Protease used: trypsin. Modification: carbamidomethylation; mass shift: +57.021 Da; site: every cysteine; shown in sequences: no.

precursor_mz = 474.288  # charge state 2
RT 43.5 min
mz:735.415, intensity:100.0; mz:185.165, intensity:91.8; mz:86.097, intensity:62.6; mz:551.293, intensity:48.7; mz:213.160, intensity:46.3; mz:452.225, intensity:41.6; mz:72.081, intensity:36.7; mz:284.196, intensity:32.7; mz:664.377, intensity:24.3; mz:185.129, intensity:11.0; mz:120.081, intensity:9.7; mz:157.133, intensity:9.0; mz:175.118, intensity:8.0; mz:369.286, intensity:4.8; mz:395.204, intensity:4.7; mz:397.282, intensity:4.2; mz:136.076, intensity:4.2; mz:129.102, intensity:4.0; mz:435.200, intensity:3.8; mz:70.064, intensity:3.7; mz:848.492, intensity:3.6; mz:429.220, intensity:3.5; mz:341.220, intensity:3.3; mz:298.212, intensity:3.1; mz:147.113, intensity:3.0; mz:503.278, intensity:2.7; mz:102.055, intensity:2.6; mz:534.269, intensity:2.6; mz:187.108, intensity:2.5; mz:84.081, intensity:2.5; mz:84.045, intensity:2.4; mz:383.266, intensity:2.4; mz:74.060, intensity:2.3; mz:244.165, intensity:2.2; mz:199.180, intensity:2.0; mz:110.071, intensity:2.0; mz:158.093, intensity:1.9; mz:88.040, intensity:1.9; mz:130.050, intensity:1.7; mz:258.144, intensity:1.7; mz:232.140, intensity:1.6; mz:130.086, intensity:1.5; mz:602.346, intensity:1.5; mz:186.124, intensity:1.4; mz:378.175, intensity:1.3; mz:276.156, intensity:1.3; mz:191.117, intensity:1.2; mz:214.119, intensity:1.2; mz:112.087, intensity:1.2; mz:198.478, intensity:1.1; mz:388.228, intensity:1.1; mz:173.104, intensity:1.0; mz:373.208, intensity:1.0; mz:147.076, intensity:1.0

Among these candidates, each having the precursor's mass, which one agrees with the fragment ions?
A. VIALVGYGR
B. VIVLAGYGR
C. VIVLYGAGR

A - VIALVGYGR. Matched b and y ions by option: 11 for A, 7 for B and 5 for C.

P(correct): 0.99
Explained peaks:
ion	m/z
immonium V	72.08
immonium L/I	86.10
immonium R-NH3	112.09
immonium Y	136.08
int. IA-CO	157.13
y(1)-NH3	158.09
y(1)	175.12
int. IA	185.13
a(2)	185.17
b(2)	213.16
y(2)	232.14
b(3)	284.20
int. IAL	298.21
int. ALVG	341.22
a(4)	369.29
y(3)-NH3	378.18
y(3)	395.20
b(4)	397.28
y(4)-NH3	435.20
y(4)	452.23
y(5)-NH3	534.27
y(5)	551.29
y(6)	664.38
y(7)	735.42
y(8)	848.49